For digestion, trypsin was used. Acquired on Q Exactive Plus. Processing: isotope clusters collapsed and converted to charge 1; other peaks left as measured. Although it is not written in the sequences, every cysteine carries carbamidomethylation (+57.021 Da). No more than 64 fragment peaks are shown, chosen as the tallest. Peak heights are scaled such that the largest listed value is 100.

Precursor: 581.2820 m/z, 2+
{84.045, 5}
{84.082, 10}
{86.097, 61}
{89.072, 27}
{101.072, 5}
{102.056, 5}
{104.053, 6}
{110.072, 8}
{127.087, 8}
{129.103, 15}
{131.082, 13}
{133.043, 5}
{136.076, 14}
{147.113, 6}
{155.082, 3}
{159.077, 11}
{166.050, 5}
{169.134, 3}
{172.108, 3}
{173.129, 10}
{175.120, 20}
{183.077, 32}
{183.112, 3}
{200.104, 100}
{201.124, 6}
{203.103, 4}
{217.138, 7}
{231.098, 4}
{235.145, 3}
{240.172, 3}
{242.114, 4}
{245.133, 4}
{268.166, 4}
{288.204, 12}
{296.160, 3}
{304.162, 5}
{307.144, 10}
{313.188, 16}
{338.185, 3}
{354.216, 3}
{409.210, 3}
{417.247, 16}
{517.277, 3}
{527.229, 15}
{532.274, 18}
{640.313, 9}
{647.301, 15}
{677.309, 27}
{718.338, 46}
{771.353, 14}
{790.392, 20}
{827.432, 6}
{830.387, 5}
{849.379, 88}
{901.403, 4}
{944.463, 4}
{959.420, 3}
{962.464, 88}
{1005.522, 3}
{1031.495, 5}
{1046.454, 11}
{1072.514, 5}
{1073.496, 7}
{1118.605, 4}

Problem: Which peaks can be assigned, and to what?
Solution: imm E-H2O 84.045 | imm L/I 86.097 | imm Q 101.072 | imm E 102.056 | imm M 104.053 | a2 172.108 | y1 175.120 | b2-NH3 183.077 | b2 200.104 | internal-IM-CO 217.138 | internal-IM 245.133 | b3-NH3 296.160 | y2 304.162 | b3 313.188 | y3 417.247 | y4 532.274 | y5 647.301 | y6 718.338 | y7 849.379 | y8 962.464 | y9-H2O 1072.514 | y9-NH3 1073.496

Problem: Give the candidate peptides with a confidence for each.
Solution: AQIMADDIER
ID confidence: 99%

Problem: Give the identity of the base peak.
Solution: Peak at m/z 200.104, assigned b2: the first 2 residues (AQ), charge 1+.

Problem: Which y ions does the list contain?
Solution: y1, y2, y3, y4, y5, y6, y7 and y8.